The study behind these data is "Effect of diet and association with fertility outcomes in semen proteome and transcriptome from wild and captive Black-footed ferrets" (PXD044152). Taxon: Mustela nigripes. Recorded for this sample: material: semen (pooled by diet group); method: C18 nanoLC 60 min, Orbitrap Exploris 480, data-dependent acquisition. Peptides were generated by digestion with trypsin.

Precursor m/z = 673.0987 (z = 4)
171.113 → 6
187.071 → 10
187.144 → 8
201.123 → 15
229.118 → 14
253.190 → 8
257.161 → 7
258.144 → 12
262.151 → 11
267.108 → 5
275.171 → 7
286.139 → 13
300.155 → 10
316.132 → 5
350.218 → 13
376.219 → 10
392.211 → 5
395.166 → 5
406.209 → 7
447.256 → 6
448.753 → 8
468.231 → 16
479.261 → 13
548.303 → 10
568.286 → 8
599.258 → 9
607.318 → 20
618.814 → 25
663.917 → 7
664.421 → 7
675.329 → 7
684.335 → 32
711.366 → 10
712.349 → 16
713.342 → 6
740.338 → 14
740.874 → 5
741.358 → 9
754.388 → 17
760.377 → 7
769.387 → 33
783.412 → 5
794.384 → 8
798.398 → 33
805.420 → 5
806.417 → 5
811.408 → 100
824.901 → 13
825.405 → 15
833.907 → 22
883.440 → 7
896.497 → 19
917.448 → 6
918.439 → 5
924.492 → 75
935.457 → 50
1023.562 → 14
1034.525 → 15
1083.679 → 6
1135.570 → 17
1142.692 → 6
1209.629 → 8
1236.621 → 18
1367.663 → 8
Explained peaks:
m/z 171.113: internal-GI
m/z 187.071: internal-EG
m/z 201.123: internal-TV
m/z 229.118: internal-VE
m/z 257.161: y2-H2O
m/z 258.144: y2-NH3
m/z 267.108: internal-HE
m/z 275.171: y2
m/z 286.139: internal-VEG
m/z 300.155: internal-EGL
m/z 350.218: b3
m/z 376.219: y3
m/z 395.166: internal-HEQ
m/z 406.209: b7²⁺
m/z 447.256: y4
m/z 468.231: y8²⁺
m/z 479.261: b4
m/z 548.303: y5
m/z 568.286: y10²⁺
m/z 607.318: b5
m/z 618.814: y11²⁺
m/z 675.329: y12-H2O²⁺
m/z 684.335: y12²⁺
m/z 711.366: y6
m/z 740.874: y13²⁺
m/z 754.388: b6
m/z 760.377: y14-H2O²⁺
m/z 769.387: y14²⁺
m/z 783.412: a7
m/z 794.384: b7-NH3
m/z 798.398: y7
m/z 811.408: b7
m/z 824.901: y15-H2O²⁺
m/z 825.405: y15-H2O²⁺ isotope
m/z 833.907: y15²⁺
m/z 883.440: y16²⁺
m/z 896.497: a8
m/z 917.448: y8-H2O
m/z 924.492: b8
m/z 935.457: y8
m/z 1023.562: b9
m/z 1034.525: y9
m/z 1135.570: y10
m/z 1209.629: b11
m/z 1236.621: y11
m/z 1367.663: y12
Best hit: VIHEQFGIVEGLMTTVHSYTATQK, confident
PTMs: none; Chemical formula: C120H189N31O37S; Calculated mass: 2688.3581 Da; Precursor mass error: +2.8 ppm; Backbone bonds with an ion: 20 of 23; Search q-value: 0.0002; From protein: Glyceraldehyde-3-phosphate dehydrogenase (GAPDHS, A0A8U0RYL2); Position in protein: 234-257; Neutral mass: 2688.366 Da; Residues whose order the peaks leave open: V1-H3, Q23-K24